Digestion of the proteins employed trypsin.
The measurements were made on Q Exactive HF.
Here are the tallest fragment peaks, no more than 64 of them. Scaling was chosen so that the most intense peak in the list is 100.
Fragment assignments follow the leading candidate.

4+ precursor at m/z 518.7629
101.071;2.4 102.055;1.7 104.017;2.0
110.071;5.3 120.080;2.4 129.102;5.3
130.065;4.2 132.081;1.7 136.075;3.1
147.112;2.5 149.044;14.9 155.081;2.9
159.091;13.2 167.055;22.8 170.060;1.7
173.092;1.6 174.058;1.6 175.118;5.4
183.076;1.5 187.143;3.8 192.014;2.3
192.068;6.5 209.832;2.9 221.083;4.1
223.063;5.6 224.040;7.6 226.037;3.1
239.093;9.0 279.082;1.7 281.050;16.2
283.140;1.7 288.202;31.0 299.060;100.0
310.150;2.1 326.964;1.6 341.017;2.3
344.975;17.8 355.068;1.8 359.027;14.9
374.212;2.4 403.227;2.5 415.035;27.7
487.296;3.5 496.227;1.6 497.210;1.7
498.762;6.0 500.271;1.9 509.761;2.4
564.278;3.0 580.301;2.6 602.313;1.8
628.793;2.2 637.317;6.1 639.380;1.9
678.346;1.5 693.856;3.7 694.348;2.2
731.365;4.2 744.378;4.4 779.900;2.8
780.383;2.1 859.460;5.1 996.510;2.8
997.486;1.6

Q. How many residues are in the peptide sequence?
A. The peptide has 18 residues.

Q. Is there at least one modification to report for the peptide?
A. None to report.

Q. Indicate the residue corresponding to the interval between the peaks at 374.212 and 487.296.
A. A difference of 113.084 is observed; it matches leucine or isoleucine (L/I), residue mass 113.084.

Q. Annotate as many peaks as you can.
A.
| m/z | ion |
|---|---|
| 175.12 | y1 +R |
| 374.21 | y3 +AQ |
| 487.30 | y4 +I |
| 731.37 | y6 +ED |
| 859.46 | y7 +K |
| 996.51 | y8 +H |
| 498.76 | y8++ |
| 580.30 | y9++ +Y |
| 637.32 | y10++ +N |
| 693.86 | y11++ +I |
| 744.38 | y12++ +T |
| 779.90 | y13++ +A |
| 628.79 | y10-NH3++ |
| 183.08 | b2-NH3 |
| 310.15 | b4-H2O |
| 496.23 | b5-H2O |
| 497.21 | b5-NH3 |
| 101.07 | a1 |
| 102.06 | imm. E |
| 110.07 | imm. H |
| 136.08 | imm. Y |
| 159.09 | imm. W |

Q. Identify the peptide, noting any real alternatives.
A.
* QAGAWATINYHKEDIAQR [0.99]

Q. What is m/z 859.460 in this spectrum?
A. m/z: 859.460 | Ion: y7 | Description: the last 7 residues (KEDIAQR), charge 1+

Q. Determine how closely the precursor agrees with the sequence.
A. Referenced to the computed m/z of 518.7632, the error is -0.5 ppm.